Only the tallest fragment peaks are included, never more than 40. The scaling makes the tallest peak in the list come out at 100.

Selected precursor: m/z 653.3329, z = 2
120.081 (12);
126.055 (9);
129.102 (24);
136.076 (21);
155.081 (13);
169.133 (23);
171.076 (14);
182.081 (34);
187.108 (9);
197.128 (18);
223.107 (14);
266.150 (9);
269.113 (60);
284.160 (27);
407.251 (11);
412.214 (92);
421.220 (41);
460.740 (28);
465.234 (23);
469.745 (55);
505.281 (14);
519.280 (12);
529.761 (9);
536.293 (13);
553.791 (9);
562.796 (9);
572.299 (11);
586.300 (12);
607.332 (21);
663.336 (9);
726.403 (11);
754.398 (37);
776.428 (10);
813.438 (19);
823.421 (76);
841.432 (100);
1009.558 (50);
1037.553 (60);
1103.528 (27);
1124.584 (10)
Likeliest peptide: RLHEAFSPVSY
Estimated probability: 99%
Mass error: -0.1 ppm
Explained intensity: 84%
Bonds covered: 8 of 10
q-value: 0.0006
Protein: Coagulation factor XII (F12, P00748)
Position in protein: 448-458
Taxon: Homo sapiens
Measured neutral mass: 1304.651 Da
Stretches of unproven order: R1-H3
Peaks accounted for:
182.08,y1
269.11,y2
465.23,y4
407.25,b3
536.29,b4
607.33,b5
754.40,b6
841.43,b7
421.22,b7++
469.75,b8++
1037.55,b9
519.28,b9++
1124.58,b10
562.80,b10++
823.42,b7-H2O
412.21,b7-H2O++
460.74,b8-H2O++
553.79,b10-H2O++
726.40,a6
813.44,a7
1009.56,a9
169.13,PV-CO internal
187.11,VS internal
197.13,PV internal
266.15,SPV-H2O internal
284.16,SPV internal
120.08,immonium F
136.08,immonium Y

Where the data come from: The sample was prepared from Homo sapiens. Take into account that no protease digestion was applied to these peptides. These are HCD spectra acquired on Orbitrap Fusion Lumos.